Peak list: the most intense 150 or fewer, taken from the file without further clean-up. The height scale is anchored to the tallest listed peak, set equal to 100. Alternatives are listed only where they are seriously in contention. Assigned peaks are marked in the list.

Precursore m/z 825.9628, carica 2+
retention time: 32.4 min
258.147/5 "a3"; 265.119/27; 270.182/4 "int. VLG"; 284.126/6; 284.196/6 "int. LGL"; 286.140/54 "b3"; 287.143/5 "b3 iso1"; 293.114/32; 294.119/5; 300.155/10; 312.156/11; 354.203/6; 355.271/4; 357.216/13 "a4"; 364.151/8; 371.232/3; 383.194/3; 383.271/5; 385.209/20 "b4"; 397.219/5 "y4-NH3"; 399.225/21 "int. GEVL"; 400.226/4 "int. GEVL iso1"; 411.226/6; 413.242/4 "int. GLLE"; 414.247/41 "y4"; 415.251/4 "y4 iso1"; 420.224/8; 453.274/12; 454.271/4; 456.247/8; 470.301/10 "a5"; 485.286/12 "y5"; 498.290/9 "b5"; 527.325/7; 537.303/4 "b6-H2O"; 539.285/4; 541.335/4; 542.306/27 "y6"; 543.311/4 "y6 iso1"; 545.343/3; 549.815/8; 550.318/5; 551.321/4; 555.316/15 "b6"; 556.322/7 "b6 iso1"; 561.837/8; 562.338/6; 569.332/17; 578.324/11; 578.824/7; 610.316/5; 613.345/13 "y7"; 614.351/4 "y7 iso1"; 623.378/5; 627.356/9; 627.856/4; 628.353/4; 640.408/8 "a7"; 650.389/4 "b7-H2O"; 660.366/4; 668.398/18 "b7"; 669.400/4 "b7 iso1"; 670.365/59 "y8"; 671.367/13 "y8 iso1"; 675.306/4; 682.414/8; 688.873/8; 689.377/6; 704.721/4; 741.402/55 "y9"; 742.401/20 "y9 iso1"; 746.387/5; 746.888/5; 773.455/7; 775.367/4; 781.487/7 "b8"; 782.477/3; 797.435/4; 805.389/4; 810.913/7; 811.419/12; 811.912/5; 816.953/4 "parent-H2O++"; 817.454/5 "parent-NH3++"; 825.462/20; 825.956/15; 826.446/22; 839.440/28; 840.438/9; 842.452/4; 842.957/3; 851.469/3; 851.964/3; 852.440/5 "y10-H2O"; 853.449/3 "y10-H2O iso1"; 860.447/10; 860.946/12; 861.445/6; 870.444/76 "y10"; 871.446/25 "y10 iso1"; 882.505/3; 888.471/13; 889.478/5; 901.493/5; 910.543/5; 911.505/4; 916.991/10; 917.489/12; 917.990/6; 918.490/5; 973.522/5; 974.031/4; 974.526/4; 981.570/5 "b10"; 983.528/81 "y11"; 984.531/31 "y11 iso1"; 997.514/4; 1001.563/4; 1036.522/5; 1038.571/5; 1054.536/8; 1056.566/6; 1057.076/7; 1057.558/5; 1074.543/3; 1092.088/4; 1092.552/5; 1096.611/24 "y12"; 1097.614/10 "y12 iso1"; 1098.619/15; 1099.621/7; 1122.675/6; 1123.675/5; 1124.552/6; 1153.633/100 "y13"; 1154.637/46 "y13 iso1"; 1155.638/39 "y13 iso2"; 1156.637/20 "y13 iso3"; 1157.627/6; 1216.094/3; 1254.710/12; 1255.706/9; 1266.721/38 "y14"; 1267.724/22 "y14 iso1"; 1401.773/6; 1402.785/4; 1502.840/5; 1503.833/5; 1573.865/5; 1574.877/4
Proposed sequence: VGEVLGLLEAGAGAPAAR
Assignment confidence: highly likely, 90%
Elemental formula: C72H123N21O23
Share of listed intensity explained: 58%
Neutral mass: 1649.911 Da

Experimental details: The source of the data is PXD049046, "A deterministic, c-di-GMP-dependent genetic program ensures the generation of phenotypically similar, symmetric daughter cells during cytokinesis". organism=Myxococcus xanthus. The sample: material: cells; treatment: biotin 100 µM and cephalexin 35 µg/ml; time: 4 h; medium: 1% CTT liquid medium; extract: streptavidin enrichment of biotinylated proteins, on-bead tryptic digest. Proteolysis was carried out with trypsin. Data were collected with HCD fragmentation on Orbitrap Exploris 480.